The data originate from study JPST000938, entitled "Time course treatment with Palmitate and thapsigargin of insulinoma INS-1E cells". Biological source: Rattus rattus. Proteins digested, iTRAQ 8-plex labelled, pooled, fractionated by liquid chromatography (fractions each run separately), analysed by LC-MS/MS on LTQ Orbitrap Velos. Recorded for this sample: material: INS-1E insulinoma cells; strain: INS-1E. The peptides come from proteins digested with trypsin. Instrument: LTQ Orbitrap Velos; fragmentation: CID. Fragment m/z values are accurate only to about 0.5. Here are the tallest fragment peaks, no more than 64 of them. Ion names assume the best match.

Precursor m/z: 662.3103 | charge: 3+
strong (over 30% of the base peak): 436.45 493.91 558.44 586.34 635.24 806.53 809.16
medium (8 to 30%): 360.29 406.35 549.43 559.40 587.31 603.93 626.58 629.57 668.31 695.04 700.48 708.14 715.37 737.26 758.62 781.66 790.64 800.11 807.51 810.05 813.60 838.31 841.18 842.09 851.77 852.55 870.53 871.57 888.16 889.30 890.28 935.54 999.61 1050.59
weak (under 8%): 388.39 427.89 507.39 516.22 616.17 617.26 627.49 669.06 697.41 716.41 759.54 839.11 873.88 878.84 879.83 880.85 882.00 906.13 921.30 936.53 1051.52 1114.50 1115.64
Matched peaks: 360.29 (y3); 586.34 (y5); 715.37 (y6); 436.45 (y7 2+); 493.91 (y8 2+); 558.44 (y9 2+); 790.64 (y13 2+); 406.35 (b1); 507.39 (b2); 870.53 (b5); 999.61 (b6); 1114.50 (b7); 700.48 (b9 2+); 813.60 (b11 2+); 906.13 (b13 2+); 697.41 (y6-H2O); 852.55 (b5-H2O); 587.31 (y5 isotope); 716.41 (y6 isotope)
Candidate: [iTRAQ8plex]-TTM[Oxidation]TDEDREPENAR, probability 0.99
Modified residues: an iTRAQ 8-plex tag on the N-terminus and oxidation on M3
Formula: C71[13C]7H129N24[15N]O33S
Precursor error: -1.0 ppm
Explained intensity: 43%
Backbone bonds with an ion: 9 of 13
Source protein: AT-rich interactive domain-containing protein 3 (Arid3a, B5DEX9)
Observed mass: 1983.909 Da
Order not fixed by the main ion series: M3-D5, P10-E11, N12-A13